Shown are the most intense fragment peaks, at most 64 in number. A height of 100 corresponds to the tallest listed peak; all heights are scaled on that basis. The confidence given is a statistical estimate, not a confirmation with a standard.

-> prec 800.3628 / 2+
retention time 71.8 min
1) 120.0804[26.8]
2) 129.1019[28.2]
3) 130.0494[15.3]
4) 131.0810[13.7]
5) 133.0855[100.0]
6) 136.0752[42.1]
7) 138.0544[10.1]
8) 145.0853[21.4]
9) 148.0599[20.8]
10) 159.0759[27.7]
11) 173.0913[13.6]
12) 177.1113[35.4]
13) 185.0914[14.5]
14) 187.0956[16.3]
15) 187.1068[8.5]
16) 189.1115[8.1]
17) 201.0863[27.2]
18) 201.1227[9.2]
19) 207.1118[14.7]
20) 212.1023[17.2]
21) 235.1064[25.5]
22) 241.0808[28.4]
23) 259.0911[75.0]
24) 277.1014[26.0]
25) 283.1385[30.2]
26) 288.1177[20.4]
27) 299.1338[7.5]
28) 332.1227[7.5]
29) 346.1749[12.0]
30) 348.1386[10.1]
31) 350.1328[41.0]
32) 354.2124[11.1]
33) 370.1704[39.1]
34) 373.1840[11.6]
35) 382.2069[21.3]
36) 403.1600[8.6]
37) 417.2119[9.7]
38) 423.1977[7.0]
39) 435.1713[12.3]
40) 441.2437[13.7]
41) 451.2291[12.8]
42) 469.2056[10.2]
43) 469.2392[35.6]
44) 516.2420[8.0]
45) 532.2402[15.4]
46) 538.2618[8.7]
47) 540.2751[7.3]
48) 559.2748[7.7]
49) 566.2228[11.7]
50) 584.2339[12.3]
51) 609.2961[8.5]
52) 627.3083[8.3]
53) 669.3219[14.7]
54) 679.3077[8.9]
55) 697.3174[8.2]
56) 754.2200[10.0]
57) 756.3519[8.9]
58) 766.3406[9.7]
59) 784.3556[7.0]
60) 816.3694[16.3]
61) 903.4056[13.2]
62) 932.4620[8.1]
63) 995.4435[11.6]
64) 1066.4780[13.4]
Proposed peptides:
  YADFSISPNAVSAEE (99%)
Modified residues: none; Intensity explained: 53%; Backbone bonds with an ion: 11 of 14; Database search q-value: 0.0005; Organism: Homo sapiens; Observed mass: 1598.711 Da; Residues the ladder does not order: Y1-A2, F4-S5, P8-N9
Identified fragments:
| m/z | ion |
|---|---|
| 120.0804 | F immonium |
| 130.0494 | y1-H2O |
| 136.0752 | Y immonium |
| 148.0599 | y1 |
| 207.1118 | a2 |
| 235.1064 | b2 |
| 259.0911 | y2-H2O |
| 277.1014 | y2 |
| 283.1385 | int. PNA |
| 288.1177 | int. SAE |
| 299.1338 | int. SPN |
| 332.1227 | b3-H2O |
| 348.1386 | y3 |
| 350.1328 | b3 |
| 370.1704 | int. SPNA |
| 382.2069 | int. PNAV |
| 435.1713 | y4 |
| 469.2392 | int. PNAVS |
| 540.2751 | int. PNAVSA |
| 566.2228 | b5-H2O |
| 584.2339 | b5 |
| 669.3219 | a6 |
| 679.3077 | b6-H2O |
| 697.3174 | b6 |
| 756.3519 | a7 |
| 766.3406 | b7-H2O |
| 784.3556 | b7 |
| 816.3694 | y8 |
| 903.4056 | y9 |
| 995.4435 | b9 |
| 1066.4780 | b10 |

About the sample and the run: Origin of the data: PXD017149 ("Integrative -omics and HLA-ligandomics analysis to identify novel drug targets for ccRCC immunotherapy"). Organism: Homo sapiens. Experimental condition: material: tumor tissue; clinical group: clear cell renal cell carcinoma; extract: HLA class II peptides (Tü39 and L243 immunoprecipitation). Which protease was used? None; the peptides were measured undigested. The instrument in this experiment was LTQ Orbitrap; ions were fragmented by HCD.